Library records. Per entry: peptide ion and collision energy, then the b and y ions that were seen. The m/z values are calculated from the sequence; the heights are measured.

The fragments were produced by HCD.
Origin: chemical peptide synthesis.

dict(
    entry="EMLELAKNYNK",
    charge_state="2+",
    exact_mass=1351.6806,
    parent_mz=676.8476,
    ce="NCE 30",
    mz_array=[147.11, 261.09, 261.16, 374.17, 408.22, 424.22, 425.74, 490.26, 503.22, 546.81, 612.33, 616.30, 666.36, 687.34, 737.39, 815.43, 850.48, 929.48, 979.52, 1092.60],
    intensity_array=[0.150, 0.670, 0.210, 0.200, 0.010, 0.390, 0.070, 0.040, 0.160, 0.110, 0.030, 0.030, 0.490, 0.040, 1.000, 0.020, 0.930, 0.020, 0.780, 0.520],
    annotation=["y(1)", "b(2)", "y(2)", "b(3)", "b(7)++", "y(3)", "y(7)++", "y(8)++", "b(4)", "y(9)++", "y(10)++", "b(5)", "y(5)", "b(6)", "y(6)", "b(7)", "y(7)", "b(8)", "y(8)", "y(9)"]
)

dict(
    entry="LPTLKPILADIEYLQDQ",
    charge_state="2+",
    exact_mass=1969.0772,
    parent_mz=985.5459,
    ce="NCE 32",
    mz_array=[147.08, 211.14, 262.10, 312.19, 390.16, 503.25, 531.83, 553.37, 588.37, 652.89, 734.43, 763.51, 876.59, 947.63, 1062.66, 1175.74, 1304.78, 1467.85, 1580.93],
    intensity_array=[0.760, 0.330, 0.910, 0.530, 0.680, 0.270, 0.660, 0.530, 0.420, 0.630, 0.260, 0.290, 0.300, 0.290, 0.540, 0.260, 1.000, 0.500, 0.270],
    annotation=["y(1)", "b(2)", "y(2)", "b(3)", "y(3)", "y(4)", "b(10)++", "b(5)", "b(11)++", "b(12)++", "b(13)++", "b(7)", "b(8)", "b(9)", "b(10)", "b(11)", "b(12)", "b(13)", "b(14)"]
)

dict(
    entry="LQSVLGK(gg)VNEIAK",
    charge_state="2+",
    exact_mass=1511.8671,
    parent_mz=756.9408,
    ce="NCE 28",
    mz_array=[147.11, 218.15, 242.15, 329.18, 331.23, 428.25, 541.33, 543.32, 574.32, 592.85, 636.37, 673.39, 700.40, 840.49, 915.53, 972.55, 1085.63, 1184.70, 1271.73, 1295.73],
    intensity_array=[0.150, 0.100, 0.490, 0.230, 0.060, 0.160, 0.050, 0.130, 0.150, 0.050, 0.300, 0.210, 0.140, 0.070, 0.120, 1.000, 0.680, 0.170, 0.740, 0.070],
    annotation=["y(1)", "y(2)", "b(2)", "b(3)", "y(3)", "b(4)", "b(5)", "y(9)++", "y(5)", "y(10)++", "y(11)++", "y(6)", "y(12)++", "b(7)", "y(7)", "y(8)", "y(9)", "y(10)", "y(11)", "b(11)"]
)

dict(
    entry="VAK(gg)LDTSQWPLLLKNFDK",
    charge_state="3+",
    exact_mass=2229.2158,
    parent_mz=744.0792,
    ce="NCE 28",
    mz_array=[147.11, 171.11, 413.25, 439.26, 523.25, 526.33, 544.33, 572.29, 620.82, 637.37, 641.36, 651.35, 677.36, 742.41, 764.43, 795.44, 852.95, 877.51, 909.49, 957.50, 990.60, 1030.56, 1066.08, 1087.65, 1143.58, 1273.73],
    intensity_array=[0.110, 0.120, 0.490, 0.060, 0.110, 0.160, 0.570, 0.090, 0.070, 0.160, 0.070, 0.190, 0.050, 0.060, 0.230, 0.230, 0.540, 0.190, 1.000, 0.340, 0.100, 0.340, 0.140, 0.880, 0.150, 0.140],
    annotation=["y(1)", "b(2)", "b(3)", "y(7)++", "y(4)", "b(4)", "y(9)++", "b(9)++", "b(10)++", "y(10)++", "b(5)", "y(5)", "b(11)++", "b(6)", "y(6)", "y(13)++", "y(14)++", "y(7)", "y(15)++", "b(8)", "y(8)", "y(16)++", "y(17)++", "y(9)", "b(9)", "y(10)"]
)

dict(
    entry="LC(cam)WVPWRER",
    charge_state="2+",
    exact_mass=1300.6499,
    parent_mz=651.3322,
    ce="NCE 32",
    mz_array=[175.12, 274.12, 304.16, 372.20, 421.74, 460.20, 514.77, 559.27, 594.79, 646.34, 656.32, 743.39, 842.46, 1028.54, 1127.55, 1188.57],
    intensity_array=[0.729, 1.000, 0.071, 0.376, 0.141, 0.577, 0.224, 0.082, 0.459, 0.035, 0.035, 0.706, 0.153, 0.165, 0.224, 0.047],
    annotation=["y(1)", "b(2)", "y(2)", "y(5)++", "y(6)++", "b(3)", "y(7)++", "b(4)", "y(8)++", "y(4)", "b(5)", "y(5)", "y(6)", "y(7)", "b(8)", "y(8)"]
)